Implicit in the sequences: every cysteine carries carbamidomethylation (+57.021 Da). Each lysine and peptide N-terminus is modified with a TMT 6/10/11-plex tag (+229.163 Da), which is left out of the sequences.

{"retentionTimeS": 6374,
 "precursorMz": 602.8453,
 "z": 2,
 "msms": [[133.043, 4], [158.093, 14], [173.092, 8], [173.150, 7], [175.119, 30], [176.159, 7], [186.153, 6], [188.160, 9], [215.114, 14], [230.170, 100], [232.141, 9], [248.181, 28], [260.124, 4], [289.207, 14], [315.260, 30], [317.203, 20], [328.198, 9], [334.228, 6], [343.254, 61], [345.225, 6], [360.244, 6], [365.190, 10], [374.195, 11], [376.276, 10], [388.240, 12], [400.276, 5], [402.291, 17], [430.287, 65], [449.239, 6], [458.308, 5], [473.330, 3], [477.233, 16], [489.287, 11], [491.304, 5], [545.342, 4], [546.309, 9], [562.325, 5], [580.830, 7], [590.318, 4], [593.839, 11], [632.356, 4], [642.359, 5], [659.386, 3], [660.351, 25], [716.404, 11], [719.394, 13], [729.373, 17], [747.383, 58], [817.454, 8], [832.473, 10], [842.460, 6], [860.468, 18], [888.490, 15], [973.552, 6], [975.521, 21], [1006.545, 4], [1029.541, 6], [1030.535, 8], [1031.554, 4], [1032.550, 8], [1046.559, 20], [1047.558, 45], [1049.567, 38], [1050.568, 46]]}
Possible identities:
1. SATGNSILGR | almost certain, 99%
Calculated monoisotopic mass: 1203.6774 Da; Matched intensity: 47%; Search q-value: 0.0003; Neutral mass: 1203.676 Da
Matched peaks:
mz,ion
158.093,y1-NH3
175.119,y1
215.114,y2-NH3
230.170,intact tag
232.141,y2
289.207,a1
317.203,b1
328.198,y3-NH3
345.225,y3
360.244,a2
388.240,b2
458.308,y4
489.287,b3
545.342,y5
546.309,b4
593.839,p-H2O++
632.356,a5
642.359,y6-NH3
659.386,y6
660.351,b5
716.404,y7
719.394,a6
729.373,b6-H2O
747.383,b6
817.454,y8
832.473,a7
842.460,b7-H2O
860.468,b7
888.490,y9
973.552,b8

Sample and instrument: organism=Homo sapiens. The sample: material: lung tissue; clinical group: never-smoker lung adenocarcinoma without EGFR or ALK alteration; extract: tryptic peptides, high-pH reversed-phase fraction, global proteome; fraction: 18. The proteins were cleaved with trypsin. Run on Q Exactive, fragmented with HCD.